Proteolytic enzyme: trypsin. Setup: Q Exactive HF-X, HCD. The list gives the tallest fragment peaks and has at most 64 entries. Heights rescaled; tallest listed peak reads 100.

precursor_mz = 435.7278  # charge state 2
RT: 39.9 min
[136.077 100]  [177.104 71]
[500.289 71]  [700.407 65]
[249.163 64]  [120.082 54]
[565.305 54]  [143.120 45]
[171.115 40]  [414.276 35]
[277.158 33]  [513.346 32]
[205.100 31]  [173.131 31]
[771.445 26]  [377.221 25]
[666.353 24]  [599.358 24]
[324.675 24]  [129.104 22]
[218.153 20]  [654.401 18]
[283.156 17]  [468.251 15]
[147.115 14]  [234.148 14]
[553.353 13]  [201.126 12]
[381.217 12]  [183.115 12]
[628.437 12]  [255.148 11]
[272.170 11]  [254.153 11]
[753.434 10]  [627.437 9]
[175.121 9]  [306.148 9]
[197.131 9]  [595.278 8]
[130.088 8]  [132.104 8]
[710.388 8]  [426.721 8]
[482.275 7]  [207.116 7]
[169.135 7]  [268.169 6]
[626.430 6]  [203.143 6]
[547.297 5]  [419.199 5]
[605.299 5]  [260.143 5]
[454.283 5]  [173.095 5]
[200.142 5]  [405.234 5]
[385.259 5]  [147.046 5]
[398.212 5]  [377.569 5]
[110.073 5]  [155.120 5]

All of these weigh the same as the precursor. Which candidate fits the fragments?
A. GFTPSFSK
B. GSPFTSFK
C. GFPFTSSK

The answer is GFTPSFSK, option A.

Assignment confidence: firm, 99%
Matched peaks: y1 147.115, y2 234.148, y3 381.217, y4 468.251, y5 565.305, y5++ 283.156, y6 666.353, b2 205.100, b3 306.148, y1-H2O 129.104, y1-NH3 130.088, y5-H2O 547.297, y6-H2O++ 324.675, y7-H2O++ 398.212, a2 177.104, prec-H2O++ 426.721, internal PSFS 419.199, F immonium 120.082